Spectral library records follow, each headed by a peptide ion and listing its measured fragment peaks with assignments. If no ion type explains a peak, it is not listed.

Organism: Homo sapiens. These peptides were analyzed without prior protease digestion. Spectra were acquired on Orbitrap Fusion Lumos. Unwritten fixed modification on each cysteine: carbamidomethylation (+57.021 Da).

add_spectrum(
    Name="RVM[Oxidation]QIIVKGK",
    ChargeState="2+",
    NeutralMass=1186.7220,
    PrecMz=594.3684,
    moz=[129.102, 204.134, 332.229, 644.353, 757.438, 792.508, 828.512, 856.506, 920.603, 984.601, 1023.610, 1041.620, 1187.727],
    intensity=[366, 290, 208, 169, 377, 153, 123, 714, 249, 460, 127, 278, 9999],
    annotation=["y1-H2O", "y2", "y3", "b5", "b6", "b7-CH4SO", "a7", "b7", "b8-CH4SO", "b8", "b9-H2O", "b9", "parent"]
)
Confidence: 0.99

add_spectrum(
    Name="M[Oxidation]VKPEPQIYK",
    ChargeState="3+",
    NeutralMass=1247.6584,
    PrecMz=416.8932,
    moz=[129.102, 130.086, 136.075, 147.112, 199.107, 219.115, 227.102, 247.110, 249.159, 277.154, 292.165, 310.175, 311.207, 339.202, 355.195, 375.204, 423.261, 501.785, 502.268, 533.308, 534.290, 537.304, 551.317, 601.301, 631.341, 648.370, 759.398, 762.410, 826.414, 874.465],
    intensity=[8246, 2549, 4318, 4958, 619, 1205, 1219, 782, 1194, 577, 899, 5361, 541, 1809, 680, 653, 3166, 733, 509, 698, 3471, 557, 2021, 2739, 2549, 9999, 537, 2871, 846, 2068],
    annotation=["y1-H2O", "y1-NH3", "immonium Y", "y1", "internal PE-CO", "a2", "internal PE", "b2", "internal IY-CO", "internal IY", "y2-H2O", "y2", "b3-CH4SO", "internal PQI", "internal KPE", "b3", "y3", "y8 2+", "internal PQIY", "y4-H2O", "y4-NH3", "b5-CH4SO", "y4", "b5", "y5-NH3", "y5", "y6-H2O", "b7-CH4SO", "b7", "y7"]
)
Confidence: 0.99

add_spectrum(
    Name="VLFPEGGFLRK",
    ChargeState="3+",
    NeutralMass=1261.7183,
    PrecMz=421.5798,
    moz=[120.081, 129.102, 185.164, 199.107, 213.159, 217.133, 227.102, 245.128, 394.724, 416.297, 516.783, 563.365, 620.386, 660.387, 677.408, 788.433, 806.451, 885.490, 903.504, 1050.570],
    intensity=[1312, 194, 2049, 556, 701, 320, 632, 199, 232, 181, 128, 116, 168, 121, 3762, 192, 3945, 291, 9999, 2649],
    annotation=["immonium F", "y1-H2O", "a2", "internal PE-CO", "b2", "internal FP-CO", "internal PE", "internal FP", "y7-H2O 2+", "y3", "y9-H2O 2+", "y4", "y5", "y6-NH3", "y6", "y7-H2O", "y7", "y8-H2O", "y8", "y9"]
)
Confidence: 0.99